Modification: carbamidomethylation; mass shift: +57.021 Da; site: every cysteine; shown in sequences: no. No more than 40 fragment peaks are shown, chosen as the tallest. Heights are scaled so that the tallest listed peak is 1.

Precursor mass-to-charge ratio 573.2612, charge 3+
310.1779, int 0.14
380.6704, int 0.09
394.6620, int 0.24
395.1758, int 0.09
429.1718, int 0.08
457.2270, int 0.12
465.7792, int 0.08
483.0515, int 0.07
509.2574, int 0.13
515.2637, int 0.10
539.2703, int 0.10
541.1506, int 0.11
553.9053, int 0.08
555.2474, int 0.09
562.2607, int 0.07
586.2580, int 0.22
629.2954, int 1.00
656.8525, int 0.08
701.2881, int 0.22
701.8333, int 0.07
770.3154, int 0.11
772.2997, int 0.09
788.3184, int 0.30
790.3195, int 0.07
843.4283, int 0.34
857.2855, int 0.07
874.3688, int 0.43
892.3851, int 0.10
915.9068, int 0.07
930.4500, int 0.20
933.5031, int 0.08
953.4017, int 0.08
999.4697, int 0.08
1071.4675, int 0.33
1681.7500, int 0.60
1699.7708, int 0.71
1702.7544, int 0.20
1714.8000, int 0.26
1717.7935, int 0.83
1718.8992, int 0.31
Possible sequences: {"HIGYDDSSK(hib)GFDYK": "40%"}
Peak identities:
310.1779 y2 +YK
629.2954 y5 +GFD
843.4283 y6 +K(hib)
930.4500 y7 +S
509.2574 y8++ +S
586.2580 b5
701.2881 b6 +D
788.3184 b7 +S
394.6620 b7++
555.2474 y4-NH3
457.2270 y7-NH3++
999.4697 y8-H2O
770.3154 b7-H2O
429.1718 b8-H2O++
1071.4675 b9-H2O

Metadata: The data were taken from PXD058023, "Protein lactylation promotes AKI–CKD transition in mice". This sample is of Mus musculus origin. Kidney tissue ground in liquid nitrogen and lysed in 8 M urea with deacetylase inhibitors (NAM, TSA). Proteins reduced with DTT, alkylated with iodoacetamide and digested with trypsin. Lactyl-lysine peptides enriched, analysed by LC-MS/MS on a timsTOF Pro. Experimental condition: material: kidney. Digestion was done with trypsin. Instrument for these spectra: timsTOF Pro. Fragment peaks have been charge-reduced to 1+ wherever their charge could be determined.